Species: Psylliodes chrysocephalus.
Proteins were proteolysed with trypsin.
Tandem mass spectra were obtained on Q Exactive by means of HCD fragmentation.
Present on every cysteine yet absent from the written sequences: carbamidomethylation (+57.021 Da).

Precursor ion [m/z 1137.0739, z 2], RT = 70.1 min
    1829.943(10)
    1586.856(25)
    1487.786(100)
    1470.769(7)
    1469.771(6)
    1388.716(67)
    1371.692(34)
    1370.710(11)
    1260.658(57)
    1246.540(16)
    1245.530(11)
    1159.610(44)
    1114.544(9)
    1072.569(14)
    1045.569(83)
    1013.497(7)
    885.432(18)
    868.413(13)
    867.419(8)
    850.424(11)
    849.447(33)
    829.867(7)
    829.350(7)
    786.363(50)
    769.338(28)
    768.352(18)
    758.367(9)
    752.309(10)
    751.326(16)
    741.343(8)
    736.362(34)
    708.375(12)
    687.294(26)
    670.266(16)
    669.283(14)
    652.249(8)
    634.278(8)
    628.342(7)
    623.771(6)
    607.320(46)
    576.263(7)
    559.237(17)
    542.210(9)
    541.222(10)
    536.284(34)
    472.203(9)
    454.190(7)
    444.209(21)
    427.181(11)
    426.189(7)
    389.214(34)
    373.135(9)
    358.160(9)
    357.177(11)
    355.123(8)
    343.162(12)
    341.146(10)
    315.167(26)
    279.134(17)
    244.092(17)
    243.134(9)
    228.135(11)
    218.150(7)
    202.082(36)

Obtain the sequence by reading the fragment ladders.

Taking the precursor at m/z 1137.0739 with its charge of 2+, we get a neutral mass of 2272.133 Da.

y ladder, starting at 19.018 for water plus a proton, read from the C-terminus:
y2 218.150: +199.132 = maybe A + K; order not shown
y4 389.214: +171.064 = maybe G + N; order not shown
y5 536.284: +147.070 = F
y6 607.320: +71.036 = A
y7 736.362: +129.042 = E
y8 849.447: +113.085 = L/I
y10 1045.569: +196.122 = maybe P + V; order not shown
y11 1159.610: +114.041 = N
y12 1260.658: +101.048 = T
y13 1388.716: +128.058 = Q
y14 1487.786: +99.070 = V
y15 1586.856: +99.070 = V
y17 1829.943: +243.087 = maybe D + Q, or E + N, or G + W; order not shown
Gap between the last y ion and the whole peptide (MH+): 443.20 = residues not identified by this step

b ladder from the N-terminus, baseline proton = 1.007:
b2 202.082: +201.075 = maybe N + S; order not shown
b3 315.167: +113.085 = L/I
b4 444.209: +129.042 = E
b5 559.237: +115.028 = D
b6 687.294: +128.057 = Q
b7 786.363: +99.069 = V
b8 885.432: +99.069 = V
b9 1013.497: +128.065 = Q
b10 1114.544: +101.047 = T

Together the steps give {201.075}LEDQVVQTN{196.122}LEAF{171.064}{199.132}, with each open stretch written as its mass. Each L may be isoleucine.

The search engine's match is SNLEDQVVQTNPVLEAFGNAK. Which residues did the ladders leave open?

- SN: calculated 201.075, observed 201.075
- PV: calculated 196.121, observed 196.122
- GN: calculated 171.064, observed 171.064
- AK: calculated 199.132, observed 199.132
Whole peptide: calculated 2272.134 Da, measured 2272.133.

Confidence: 99%
Fragment ions: b2 (202.082); y2 (218.150); internal NL (228.135); internal LE (243.134); internal DQ (244.092); b3 (315.167); internal DQV (343.162); internal EDQ-H2O (355.123); internal NLE (357.177); internal LED (358.160); internal EDQ (373.135); y4 (389.214); b4-NH3 (427.181); b4 (444.209); internal NLED (472.203); y5 (536.284); b5-H2O (541.222); b5-NH3 (542.210); b5 (559.237); y6 (607.320); b6-H2O (669.283); b6-NH3 (670.266); b6 (687.294); y7 (736.362); a7 (758.367); b7-H2O (768.352); b7-NH3 (769.338); b7 (786.363); y8 (849.447); b8-H2O (867.419); b8-NH3 (868.413); b8 (885.432); b9 (1013.497); y10 (1045.569); b10 (1114.544); y11 (1159.610); y12 (1260.658); y13-H2O (1370.710); y13-NH3 (1371.692); y13 (1388.716); y14-H2O (1469.771); y14-NH3 (1470.769); y14 (1487.786); y15 (1586.856); y17 (1829.943)